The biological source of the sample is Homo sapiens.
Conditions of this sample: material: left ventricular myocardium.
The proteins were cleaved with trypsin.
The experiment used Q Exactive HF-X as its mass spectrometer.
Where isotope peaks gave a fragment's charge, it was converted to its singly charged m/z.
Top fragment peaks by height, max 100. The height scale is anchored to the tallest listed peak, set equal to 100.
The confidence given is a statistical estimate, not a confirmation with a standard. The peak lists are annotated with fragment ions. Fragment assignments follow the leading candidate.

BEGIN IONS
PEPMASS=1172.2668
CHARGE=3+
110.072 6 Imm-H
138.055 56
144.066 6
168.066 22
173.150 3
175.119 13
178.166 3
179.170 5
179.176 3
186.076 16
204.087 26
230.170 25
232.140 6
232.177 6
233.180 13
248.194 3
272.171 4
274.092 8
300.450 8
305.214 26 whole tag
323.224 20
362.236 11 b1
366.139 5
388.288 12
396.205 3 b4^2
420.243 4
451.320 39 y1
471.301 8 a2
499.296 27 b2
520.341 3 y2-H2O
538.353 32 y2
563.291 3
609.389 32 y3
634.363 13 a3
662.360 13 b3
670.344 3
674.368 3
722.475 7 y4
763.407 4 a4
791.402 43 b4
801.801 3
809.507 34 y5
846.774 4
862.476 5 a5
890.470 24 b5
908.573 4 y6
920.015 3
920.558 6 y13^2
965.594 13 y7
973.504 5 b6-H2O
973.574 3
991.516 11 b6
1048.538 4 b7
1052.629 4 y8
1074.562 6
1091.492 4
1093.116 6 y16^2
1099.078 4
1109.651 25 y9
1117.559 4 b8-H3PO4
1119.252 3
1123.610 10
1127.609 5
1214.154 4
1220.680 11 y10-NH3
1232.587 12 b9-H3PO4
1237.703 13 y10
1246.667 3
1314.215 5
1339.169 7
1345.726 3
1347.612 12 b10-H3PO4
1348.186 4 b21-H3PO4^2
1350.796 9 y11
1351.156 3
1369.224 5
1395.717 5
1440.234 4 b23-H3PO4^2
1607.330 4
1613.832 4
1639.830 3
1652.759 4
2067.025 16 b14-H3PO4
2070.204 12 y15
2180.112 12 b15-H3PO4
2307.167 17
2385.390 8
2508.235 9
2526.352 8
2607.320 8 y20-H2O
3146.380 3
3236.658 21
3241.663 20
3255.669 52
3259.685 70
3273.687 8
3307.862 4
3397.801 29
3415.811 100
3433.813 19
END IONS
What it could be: {"(+304.21)-GHYEVTGS(+79.97)DDETGK(+304.21)LQGSGVSLASK(+304.21)": "99%"}
Elemental formula: C129[13C]21H244N33[15N]6O54P
Monoisotopic mass: 3513.7810 Da
Precursor mass error: -0.7 ppm
Share of listed intensity explained: 42%
Bond coverage: 21 of 24
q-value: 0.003
Protein: Neuroblast differentiation-associated protein AHNAK (AHNAK, Q09666)
Position in protein: 5834-5858
Neutral mass: 3513.779 Da
Residues whose order the peaks leave open: S8-D9, E11-T12, G13-K14